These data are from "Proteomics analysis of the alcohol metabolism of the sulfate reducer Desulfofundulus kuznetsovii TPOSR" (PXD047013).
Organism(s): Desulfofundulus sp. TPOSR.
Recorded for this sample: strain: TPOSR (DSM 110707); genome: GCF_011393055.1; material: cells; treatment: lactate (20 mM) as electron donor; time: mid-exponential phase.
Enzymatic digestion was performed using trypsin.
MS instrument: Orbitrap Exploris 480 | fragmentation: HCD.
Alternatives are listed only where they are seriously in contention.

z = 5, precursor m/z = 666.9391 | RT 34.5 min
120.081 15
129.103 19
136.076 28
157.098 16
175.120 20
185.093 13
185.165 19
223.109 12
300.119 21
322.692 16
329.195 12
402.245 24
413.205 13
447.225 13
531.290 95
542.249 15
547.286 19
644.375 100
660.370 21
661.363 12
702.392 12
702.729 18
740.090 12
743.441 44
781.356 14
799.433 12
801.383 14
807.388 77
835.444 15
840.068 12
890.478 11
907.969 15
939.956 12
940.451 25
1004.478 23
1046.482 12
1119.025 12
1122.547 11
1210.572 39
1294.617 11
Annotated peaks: y1 (175.12); y3 (402.25); y4 (531.29); y5 (644.38); y5++ (322.69); y6 (743.44); b2 (185.09); b3 (300.12); b4 (413.21); b21++ (1210.57); b21+++ (807.39); b23++ (1294.62); a2 (157.10); imm(F) (120.08)
Top candidate: SPDLDFTDENGHAHRLWVITDPAVIEQVR
Posterior probability: 90%
Modified residues: none
Precursor error: +4.9 ppm
Matched intensity: 56%
Bonds covered: 9 of 28
Neutral mass: 3329.659 Da
Residues the ladder does not order: S1-P2, D5-D21, P22-A23, Q27-V28